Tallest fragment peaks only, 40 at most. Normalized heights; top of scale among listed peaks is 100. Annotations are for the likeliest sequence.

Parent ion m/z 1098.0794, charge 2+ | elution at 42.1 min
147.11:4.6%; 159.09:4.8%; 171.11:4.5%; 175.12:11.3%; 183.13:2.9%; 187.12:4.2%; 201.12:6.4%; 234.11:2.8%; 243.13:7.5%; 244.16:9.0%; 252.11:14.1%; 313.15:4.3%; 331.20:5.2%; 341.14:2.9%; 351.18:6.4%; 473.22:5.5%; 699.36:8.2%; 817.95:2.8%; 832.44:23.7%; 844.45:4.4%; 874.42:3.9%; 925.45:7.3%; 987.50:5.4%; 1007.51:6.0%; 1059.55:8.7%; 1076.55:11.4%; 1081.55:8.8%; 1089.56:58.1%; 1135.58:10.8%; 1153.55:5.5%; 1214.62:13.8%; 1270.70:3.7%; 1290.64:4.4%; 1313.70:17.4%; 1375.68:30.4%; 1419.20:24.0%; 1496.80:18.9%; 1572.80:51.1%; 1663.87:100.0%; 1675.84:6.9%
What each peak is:
mz,ion
175.12,y1
1270.70,y12
1496.80,y14
925.45,b9
1153.55,b11
817.95,y15-H2O²⁺
1089.56,precursor-NH3²⁺
Proposed sequence: NVQGGSRPEVEQLVQGLAGTR
Certainty: uncertain, 60%
Close rivals: something else, uncertain, 40%
Measured neutral mass: 2194.144 Da

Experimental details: The sample comes from Arabidopsis thaliana. The sample was digested using trypsin.